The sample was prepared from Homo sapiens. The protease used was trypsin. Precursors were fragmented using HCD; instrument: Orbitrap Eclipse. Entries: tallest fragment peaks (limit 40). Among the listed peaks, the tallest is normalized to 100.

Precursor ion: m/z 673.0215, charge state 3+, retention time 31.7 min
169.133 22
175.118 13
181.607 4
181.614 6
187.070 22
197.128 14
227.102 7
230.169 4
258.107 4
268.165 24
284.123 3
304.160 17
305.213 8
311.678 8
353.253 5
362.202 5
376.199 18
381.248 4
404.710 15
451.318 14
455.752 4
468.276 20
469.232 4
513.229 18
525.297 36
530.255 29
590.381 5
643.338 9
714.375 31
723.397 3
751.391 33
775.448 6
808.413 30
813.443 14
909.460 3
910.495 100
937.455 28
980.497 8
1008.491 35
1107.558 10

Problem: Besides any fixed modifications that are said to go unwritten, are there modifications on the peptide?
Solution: Yes, a TMTpro tag on the N-terminus.

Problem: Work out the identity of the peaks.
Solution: 175.118 y1, 304.160 y2, 530.255 y4, 643.338 y5, 714.375 y6, 813.443 y7, 910.495 y8, 455.752 y8++, 468.276 b1, 525.297 b2, 751.391 b4, 808.413 b5, 937.455 b6, 1008.491 b7, 1107.558 b8, 513.229 y4-NH3, 723.397 a4, 909.460 a6, 980.497 a7, 169.133 internal-VP-CO, 187.070 internal-EG, 197.128 internal-VP, 227.102 internal-PE, 258.107 internal-GEA, 268.165 internal-AVP, 284.123 internal-GPE, 381.248 internal-PVAI, 305.213 whole tag

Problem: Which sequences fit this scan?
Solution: [TMTpro]-YGPEGEAVPVAIPEER
Confidence: near certain
Next best: none found

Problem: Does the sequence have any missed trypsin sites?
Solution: It has none.

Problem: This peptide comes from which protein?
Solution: DNA polymerase subunit gamma-1 (POLG, P54098), residues 178 to 193.

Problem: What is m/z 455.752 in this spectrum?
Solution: At m/z 455.752 the ion is y8++, which denotes the last 8 residues (PVAIPEER), charge 2+.

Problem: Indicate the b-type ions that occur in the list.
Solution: b1, b2, b4, b5, b6, b7 and b8.